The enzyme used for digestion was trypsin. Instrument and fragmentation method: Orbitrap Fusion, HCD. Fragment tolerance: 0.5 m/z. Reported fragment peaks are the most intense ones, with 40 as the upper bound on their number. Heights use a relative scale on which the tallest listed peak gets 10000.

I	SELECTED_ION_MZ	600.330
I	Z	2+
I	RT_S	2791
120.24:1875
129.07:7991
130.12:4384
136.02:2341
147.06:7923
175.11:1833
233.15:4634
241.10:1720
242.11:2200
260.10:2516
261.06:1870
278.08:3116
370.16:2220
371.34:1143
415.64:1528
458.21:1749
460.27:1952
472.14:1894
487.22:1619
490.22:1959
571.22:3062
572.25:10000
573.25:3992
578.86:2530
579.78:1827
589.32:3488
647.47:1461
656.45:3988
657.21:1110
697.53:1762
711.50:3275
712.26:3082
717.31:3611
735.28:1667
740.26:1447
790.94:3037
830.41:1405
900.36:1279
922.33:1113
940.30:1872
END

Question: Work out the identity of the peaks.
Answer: 147.06 = y1 | 260.10 = y2 | 460.27 = y4 | 589.32 = y5 | 717.31 = y6 | 830.41 = y7 | 415.64 = y7 2+ | 241.10 = b2 | 370.16 = b3 | 740.26 = b6 | 940.30 = b8 | 129.07 = y1-H2O | 242.11 = y2-H2O | 922.33 = b8-H2O

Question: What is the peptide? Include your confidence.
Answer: [-17.0265]-QEEIKESLIK
Confidence in the match: secure, 99%

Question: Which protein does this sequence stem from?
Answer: E1 ubiquitin-activating enzyme (uba1.L, Q6P285), residues 375 to 384 (shared; other genes: 4).

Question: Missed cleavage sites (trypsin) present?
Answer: Yes: after K5 (1 in all).